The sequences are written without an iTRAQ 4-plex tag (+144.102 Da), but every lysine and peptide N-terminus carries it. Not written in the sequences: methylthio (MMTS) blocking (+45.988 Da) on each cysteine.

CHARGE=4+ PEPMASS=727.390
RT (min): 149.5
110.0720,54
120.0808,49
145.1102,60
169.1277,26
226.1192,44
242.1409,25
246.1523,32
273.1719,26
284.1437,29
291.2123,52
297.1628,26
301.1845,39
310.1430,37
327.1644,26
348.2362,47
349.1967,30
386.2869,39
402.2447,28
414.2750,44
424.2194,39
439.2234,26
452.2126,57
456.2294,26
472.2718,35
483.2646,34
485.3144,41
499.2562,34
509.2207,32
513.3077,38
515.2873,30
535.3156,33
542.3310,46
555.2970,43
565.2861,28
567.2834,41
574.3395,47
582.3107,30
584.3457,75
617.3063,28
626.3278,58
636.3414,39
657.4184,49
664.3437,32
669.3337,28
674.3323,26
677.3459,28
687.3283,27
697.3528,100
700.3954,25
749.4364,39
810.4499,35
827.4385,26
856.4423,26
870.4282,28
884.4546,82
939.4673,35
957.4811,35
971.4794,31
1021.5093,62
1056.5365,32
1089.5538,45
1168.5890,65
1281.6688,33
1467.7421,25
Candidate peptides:
#1 TPPDAALFGTPGAVWIFHGQDAPVAAR [fairly confident, 90%]
Calculated monoisotopic mass: 2905.4997 Da
Explained intensity: 39%
Cleavages seen: 13 of 26
Protein match: Riboflavin biosynthesis protein RibD (ribD, A0A2W1KU00)
Position in protein: 231-257
Stretches of unproven order: P2-D4, F8-V14, Q20-D21, P23-R27
Fragment ions:
110.0720,54 immonium H
120.0808,49 immonium F
145.1102,60 cleaved tag
169.1277,26 n/a
226.1192,44 int. PGA
242.1409,25 n/a
246.1523,32 b1
273.1719,26 n/a
284.1437,29 n/a
291.2123,52 n/a
297.1628,26 n/a
301.1845,39 n/a
310.1430,37 n/a
327.1644,26 int. TPGA
348.2362,47 n/a
349.1967,30 n/a
386.2869,39 n/a
402.2447,28 n/a
414.2750,44 n/a
424.2194,39 n/a
439.2234,26 n/a
452.2126,57 int. PPDAA
456.2294,26 n/a
472.2718,35 n/a
483.2646,34 n/a
485.3144,41 n/a
499.2562,34 n/a
509.2207,32 n/a
513.3077,38 y5
515.2873,30 n/a
535.3156,33 n/a
542.3310,46 n/a
555.2970,43 b4
565.2861,28 n/a
567.2834,41 n/a
574.3395,47 n/a
582.3107,30 n/a
584.3457,75 y6
617.3063,28 n/a
626.3278,58 b5
636.3414,39 n/a
657.4184,49 n/a
664.3437,32 n/a
669.3337,28 n/a
674.3323,26 n/a
677.3459,28 n/a
687.3283,27 n/a
697.3528,100 b6
700.3954,25 n/a
749.4364,39 n/a
810.4499,35 b7
827.4385,26 y8
856.4423,26 n/a
870.4282,28 n/a
884.4546,82 y9
939.4673,35 n/a
957.4811,35 n/a
971.4794,31 n/a
1021.5093,62 y10
1056.5365,32 n/a
1089.5538,45 n/a
1168.5890,65 y11
1281.6688,33 y12
1467.7421,25 y13

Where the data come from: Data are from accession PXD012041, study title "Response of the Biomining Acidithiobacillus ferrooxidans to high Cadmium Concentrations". The sample was sourced from Acidithiobacillus ferrooxidans ATCC 53993. Experimental condition: strain: ATCC 53993; material: cells; itraq mix: control (114), adapted to 100 mM CdSO4 (115), 60 min shock in 75 mM CdSO4 (116). enzyme=trypsin. The instrument used was TripleTOF 5600.